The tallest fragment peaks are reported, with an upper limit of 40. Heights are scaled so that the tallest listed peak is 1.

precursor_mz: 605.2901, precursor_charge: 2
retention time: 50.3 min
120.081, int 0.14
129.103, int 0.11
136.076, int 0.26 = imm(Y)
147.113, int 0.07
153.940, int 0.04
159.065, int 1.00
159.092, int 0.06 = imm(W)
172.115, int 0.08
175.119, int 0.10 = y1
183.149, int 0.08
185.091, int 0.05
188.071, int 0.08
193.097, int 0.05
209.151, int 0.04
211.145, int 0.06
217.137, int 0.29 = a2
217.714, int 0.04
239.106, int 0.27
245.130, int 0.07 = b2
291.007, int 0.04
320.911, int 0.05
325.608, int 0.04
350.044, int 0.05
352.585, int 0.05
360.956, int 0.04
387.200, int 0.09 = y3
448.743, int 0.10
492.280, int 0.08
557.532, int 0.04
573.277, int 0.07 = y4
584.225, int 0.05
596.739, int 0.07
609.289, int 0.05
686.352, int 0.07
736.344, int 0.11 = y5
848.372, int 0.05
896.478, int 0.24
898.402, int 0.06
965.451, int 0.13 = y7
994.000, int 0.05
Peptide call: MITQYWPDR
Confidence in the match: 99%
Modified residues: none
Formula: C55H80N14O15S
Precursor mass error: +0.7 ppm
Intensity explained: 26%
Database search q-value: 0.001
Source protein: Importin-7 (IPO7, O95373)
Position in protein: 63-71
Peptide ends: one end was not made by the enzyme
Order taken from the database: M1-I2, T3-Q4, P7-D8

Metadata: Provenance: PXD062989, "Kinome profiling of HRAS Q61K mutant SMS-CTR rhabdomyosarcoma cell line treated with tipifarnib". The sample was prepared from Homo sapiens. Recorded for this sample: strain: SMS-CTR; material: rhabdomyosarcoma cell line; genotype: HRAS Q61K mutant; extract: multiplexed kinase inhibitor bead enrichment. Peptides were generated by digestion with trypsin. Mass spectrometer Q Exactive HF, fragmentation HCD.